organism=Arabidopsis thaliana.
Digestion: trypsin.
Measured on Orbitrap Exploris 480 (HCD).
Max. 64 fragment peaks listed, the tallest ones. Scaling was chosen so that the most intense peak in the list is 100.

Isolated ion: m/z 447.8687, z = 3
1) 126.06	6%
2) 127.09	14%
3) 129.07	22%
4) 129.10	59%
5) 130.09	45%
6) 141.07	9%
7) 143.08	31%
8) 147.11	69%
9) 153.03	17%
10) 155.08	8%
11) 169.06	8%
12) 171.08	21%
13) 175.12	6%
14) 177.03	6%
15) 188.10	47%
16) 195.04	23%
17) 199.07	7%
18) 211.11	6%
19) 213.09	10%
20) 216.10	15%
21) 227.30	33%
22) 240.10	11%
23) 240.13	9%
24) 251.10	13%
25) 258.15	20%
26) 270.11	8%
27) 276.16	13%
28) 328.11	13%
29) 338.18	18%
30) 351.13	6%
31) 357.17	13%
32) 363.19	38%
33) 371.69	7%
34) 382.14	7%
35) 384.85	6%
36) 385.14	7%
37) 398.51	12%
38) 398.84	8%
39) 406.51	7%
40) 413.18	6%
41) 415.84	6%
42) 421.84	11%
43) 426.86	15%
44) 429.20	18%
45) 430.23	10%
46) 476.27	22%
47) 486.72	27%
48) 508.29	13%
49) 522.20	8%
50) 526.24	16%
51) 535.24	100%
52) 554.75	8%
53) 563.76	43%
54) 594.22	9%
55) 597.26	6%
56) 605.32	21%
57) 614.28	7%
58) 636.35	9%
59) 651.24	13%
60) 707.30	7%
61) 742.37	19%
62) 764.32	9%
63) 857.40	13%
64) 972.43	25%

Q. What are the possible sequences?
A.
  NTGPDDHEISEK (confidence 0.99)

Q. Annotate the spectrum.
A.
* 127.09 = internal GP-CO
* 129.10 = y1-H2O
* 130.09 = y1-NH3
* 147.11 = y1
* 155.08 = internal GP
* 188.10 = a2
* 199.07 = b2-NH3
* 213.09 = internal PD
* 216.10 = b2
* 258.15 = y2-H2O
* 270.11 = internal GPD
* 276.16 = y2
* 328.11 = internal PDD
* 357.17 = y9+++
* 363.19 = y3
* 371.69 = y6++
* 382.14 = internal DHE
* 385.14 = internal GPDD
* 429.20 = y7++
* 476.27 = y4
* 486.72 = y8++
* 526.24 = y9-H2O++
* 535.24 = y9++
* 554.75 = y10-H2O++
* 563.76 = y10++
* 594.22 = internal PDDHE
* 605.32 = y5
* 614.28 = y11++
* 707.30 = internal PDDHEI
* 742.37 = y6
* 857.40 = y7
* 972.43 = y8